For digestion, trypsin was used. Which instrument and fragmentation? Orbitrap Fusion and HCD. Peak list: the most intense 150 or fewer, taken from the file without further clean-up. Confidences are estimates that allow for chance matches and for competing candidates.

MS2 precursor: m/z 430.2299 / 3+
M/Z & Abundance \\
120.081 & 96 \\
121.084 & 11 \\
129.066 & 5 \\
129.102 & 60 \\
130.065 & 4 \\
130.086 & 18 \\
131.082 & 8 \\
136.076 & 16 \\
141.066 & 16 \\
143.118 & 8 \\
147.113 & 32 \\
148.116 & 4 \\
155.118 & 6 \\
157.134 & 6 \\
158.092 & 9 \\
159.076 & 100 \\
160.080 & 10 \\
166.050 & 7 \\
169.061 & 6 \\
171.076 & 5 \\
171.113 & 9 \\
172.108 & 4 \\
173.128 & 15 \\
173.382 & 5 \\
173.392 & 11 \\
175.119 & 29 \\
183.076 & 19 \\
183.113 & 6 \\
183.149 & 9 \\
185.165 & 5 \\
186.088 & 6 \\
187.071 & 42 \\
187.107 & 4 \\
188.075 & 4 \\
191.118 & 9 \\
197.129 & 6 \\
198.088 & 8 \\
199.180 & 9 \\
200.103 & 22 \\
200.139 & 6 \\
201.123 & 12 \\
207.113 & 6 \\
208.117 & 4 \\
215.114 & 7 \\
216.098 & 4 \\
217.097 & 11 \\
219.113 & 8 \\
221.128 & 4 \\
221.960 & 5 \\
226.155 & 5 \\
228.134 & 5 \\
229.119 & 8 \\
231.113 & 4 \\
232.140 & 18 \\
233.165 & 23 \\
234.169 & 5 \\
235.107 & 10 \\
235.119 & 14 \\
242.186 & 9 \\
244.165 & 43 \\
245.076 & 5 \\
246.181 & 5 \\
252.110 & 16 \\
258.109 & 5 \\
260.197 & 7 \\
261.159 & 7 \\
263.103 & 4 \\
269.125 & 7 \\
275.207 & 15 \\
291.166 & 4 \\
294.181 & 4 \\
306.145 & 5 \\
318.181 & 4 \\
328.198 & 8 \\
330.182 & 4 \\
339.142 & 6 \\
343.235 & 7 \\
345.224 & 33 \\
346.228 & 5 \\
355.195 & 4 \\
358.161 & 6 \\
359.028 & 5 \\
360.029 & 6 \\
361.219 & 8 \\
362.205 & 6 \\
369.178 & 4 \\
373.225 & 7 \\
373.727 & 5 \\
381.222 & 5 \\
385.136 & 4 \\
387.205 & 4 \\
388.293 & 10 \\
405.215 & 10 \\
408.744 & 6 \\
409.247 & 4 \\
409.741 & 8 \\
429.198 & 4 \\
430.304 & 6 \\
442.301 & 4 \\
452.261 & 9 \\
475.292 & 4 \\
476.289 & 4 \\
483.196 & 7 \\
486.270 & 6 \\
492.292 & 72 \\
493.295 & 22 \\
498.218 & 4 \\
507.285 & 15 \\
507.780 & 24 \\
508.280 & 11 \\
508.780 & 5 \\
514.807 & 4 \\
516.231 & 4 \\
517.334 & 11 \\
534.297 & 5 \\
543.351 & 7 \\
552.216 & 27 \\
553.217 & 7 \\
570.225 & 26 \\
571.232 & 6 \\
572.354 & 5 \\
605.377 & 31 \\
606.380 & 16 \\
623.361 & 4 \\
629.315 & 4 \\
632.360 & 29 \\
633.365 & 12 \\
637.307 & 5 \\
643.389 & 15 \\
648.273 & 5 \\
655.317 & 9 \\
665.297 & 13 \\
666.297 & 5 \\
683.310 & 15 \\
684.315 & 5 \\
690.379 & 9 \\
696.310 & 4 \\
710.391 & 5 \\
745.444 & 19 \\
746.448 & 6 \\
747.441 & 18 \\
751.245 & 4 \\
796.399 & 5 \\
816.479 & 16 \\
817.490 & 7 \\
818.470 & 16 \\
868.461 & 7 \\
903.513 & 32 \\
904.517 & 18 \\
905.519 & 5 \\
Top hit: DAAQSALDELKK
Assignment confidence: 99%
Monoisotopic mass: 1287.6670 Da
Precursor error: +0.6 ppm
Cleavages seen: 10 of 11
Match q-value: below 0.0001
Neutral mass: 1287.668 Da
Fragment assignments: 129.102 [y1-H2O]; 130.086 [y1-NH3]; 147.113 [y1]; 148.116 [y1 iso1]; 159.076 [a2]; 160.080 [a2 iso1]; 169.061 [b2-H2O]; 187.071 [b2]; 188.075 [b2 iso1]; 258.109 [b3]; 275.207 [y2]; 358.161 [internal LDE]; 373.225 [y6²⁺]; 373.727 [y6²⁺ iso1]; 388.293 [y3]; 408.744 [y7²⁺]; 409.247 [y7²⁺ iso1]; 429.198 [internal ALDE]; 452.261 [y8²⁺]; 507.285 [y9-H2O²⁺]; 507.780 [y9-NH3²⁺]; 508.280 [y9-NH3²⁺ iso1]; 508.780 [y9-NH3²⁺ iso2]; 517.334 [y4]; 632.360 [y5]; 633.365 [y5 iso1]; 745.444 [y6]; 746.448 [y6 iso1]; 816.479 [y7]; 817.490 [y7 iso1]; 903.513 [y8]; 904.517 [y8 iso1]; 905.519 [y8 iso2]
Probably co-isolated: HNSSGSILFLGR/3 at m/z 429.90, with 175.119 [y1]; 232.140 [y2]; 252.110 [b2]; 339.142 [b3]; 345.224 [y3]; 483.196 [b5]; 492.292 [y4]; 570.225 [b6]; 605.377 [y5]; 683.310 [b7]; 796.399 [b8]